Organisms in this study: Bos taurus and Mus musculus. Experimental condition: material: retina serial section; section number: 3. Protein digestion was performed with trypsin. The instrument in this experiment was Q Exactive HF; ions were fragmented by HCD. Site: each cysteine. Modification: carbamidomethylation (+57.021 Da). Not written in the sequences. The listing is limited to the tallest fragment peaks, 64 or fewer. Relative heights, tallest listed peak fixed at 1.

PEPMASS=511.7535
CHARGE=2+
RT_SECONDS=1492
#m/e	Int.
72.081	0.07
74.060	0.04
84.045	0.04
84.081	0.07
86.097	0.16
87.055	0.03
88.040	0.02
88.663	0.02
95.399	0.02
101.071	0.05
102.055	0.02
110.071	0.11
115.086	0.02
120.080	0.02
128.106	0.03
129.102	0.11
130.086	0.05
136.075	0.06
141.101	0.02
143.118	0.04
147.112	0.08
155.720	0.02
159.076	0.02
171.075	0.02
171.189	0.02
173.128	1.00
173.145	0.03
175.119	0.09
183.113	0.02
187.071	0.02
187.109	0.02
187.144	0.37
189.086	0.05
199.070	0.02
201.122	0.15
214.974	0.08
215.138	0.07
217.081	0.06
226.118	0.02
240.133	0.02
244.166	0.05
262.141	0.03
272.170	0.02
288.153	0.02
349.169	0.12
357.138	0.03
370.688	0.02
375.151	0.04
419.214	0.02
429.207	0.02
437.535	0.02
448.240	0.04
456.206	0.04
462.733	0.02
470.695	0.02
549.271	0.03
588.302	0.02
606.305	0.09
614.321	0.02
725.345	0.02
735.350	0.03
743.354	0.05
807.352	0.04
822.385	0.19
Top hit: SISEGTVSDK (confidence 0.99)
Modified residues: none
Chemical formula: C41H71N11O19
Theoretical neutral mass: 1021.4928 Da
Precursor mass error: -0.3 ppm
Backbone bonds with an ion: 7 of 9
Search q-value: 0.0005
Measured neutral mass: 1021.492 Da
Termini: one end was not made by the enzyme
Matched peaks: y1 = 147.112 | y2 = 262.141 | y3 = 349.169 | y4 = 448.240 | y6 = 606.305 | y7 = 735.350 | y8 = 822.385 | b2 = 201.122 | b3 = 288.153 | y1-H2O = 129.102 | y1-NH3 = 130.086 | y6-H2O = 588.302 | b2-H2O = 183.113 | b5-H2O = 456.206 | b8-H2O = 743.354 | a2 = 173.128 | internal GT = 159.076 | internal EG = 187.071 | internal VS = 187.109 | internal SE-CO = 189.086 | internal SE-H2O = 199.070 | internal SE = 217.081 | internal SEGT = 375.151 | imm V = 72.081 | imm T = 74.060 | imm E-H2O = 84.045 | imm K-NH3 = 84.081 | imm L/I = 86.097 | imm D = 88.040 | imm E = 102.055